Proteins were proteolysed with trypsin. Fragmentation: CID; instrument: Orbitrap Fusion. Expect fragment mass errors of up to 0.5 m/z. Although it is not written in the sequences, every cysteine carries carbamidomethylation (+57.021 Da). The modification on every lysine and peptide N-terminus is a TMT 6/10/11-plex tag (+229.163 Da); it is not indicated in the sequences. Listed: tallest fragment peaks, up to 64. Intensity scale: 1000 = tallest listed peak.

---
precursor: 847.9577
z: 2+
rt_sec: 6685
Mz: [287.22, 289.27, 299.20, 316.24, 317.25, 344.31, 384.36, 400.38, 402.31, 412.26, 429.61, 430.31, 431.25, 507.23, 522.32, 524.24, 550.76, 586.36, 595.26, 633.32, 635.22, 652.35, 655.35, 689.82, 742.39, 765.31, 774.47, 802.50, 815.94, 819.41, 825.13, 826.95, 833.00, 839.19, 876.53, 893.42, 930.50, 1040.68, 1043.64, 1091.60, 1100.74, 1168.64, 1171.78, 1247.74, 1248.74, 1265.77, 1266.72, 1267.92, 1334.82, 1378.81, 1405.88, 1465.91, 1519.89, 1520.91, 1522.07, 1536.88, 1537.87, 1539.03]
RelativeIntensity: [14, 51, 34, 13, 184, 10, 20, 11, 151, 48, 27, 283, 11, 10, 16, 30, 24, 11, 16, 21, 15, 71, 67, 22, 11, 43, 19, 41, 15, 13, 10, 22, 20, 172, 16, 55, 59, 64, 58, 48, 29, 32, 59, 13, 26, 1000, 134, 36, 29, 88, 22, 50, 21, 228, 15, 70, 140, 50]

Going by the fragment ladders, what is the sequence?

For the precursor at m/z 847.9577 in charge state 2+, the neutral mass is 1693.901 Da.

y series, C-terminal residue first, counted from water plus a proton (19.018):
y? 524.24: +505.22 = an unresolved gap
y? 652.35: +128.11 = maybe Q, or A + G; order not shown
y? 765.31: +112.96 = L/I
y? 893.42: +128.11 = Q
y? 1040.68: +147.26 = F
y? 1168.64: +127.96 = Q
y? 1265.77: +97.13 = P
y? 1378.81: +113.04 = L/I
MH+ - last y ion: 316.10 = S with the terminal +229.16

Stepping through the b ions from the N-terminus, beginning from a proton (1.007):
b1 317.25: +316.24 = S with the terminal +229.16
b2 430.31: +113.06 = L/I
b4 655.35: +225.04 = maybe P + Q; order not shown
b5 802.50: +147.15 = F
b6 930.50: +128.00 = Q
b7 1043.64: +113.14 = L/I
b8 1100.74: +57.10 = G
b9 1171.78: +71.04 = A
b10 1334.82: +163.04 = Y
b11 1405.88: +71.06 = A
b12 1520.91: +115.03 = D
Subtract the last b ion from the whole peptide (MH+, less water): 155.99 = R

The spectrum matches SIPQFQLGAYADR, whose calculated mass is 1693.899 Da. Telling L from I takes more than these masses.

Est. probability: 0.99
Peaks accounted for: y11 = 1265.77, b2 = 430.31, b12 = 1520.91, b1 = 317.25, precursor-H2O++ = 839.19, a2 = 402.31, y11 isotope = 1266.72, y12 = 1378.81, y6 = 652.35, b4 = 655.35, y9 = 1040.68, b9 = 1171.78, b6 = 930.50, b7 = 1043.64, y8 = 893.42, a1 = 289.27, b2-H2O = 412.26, y7 = 765.31, b5 = 802.50, y10 = 1168.64, y4 = 524.24, b8 = 1100.74, b10 = 1334.82, y11-NH3 = 1248.74, b11 = 1405.88, y12++ = 689.82, y11++ = 633.32, b12 isotope = 1522.07, b2 isotope = 431.25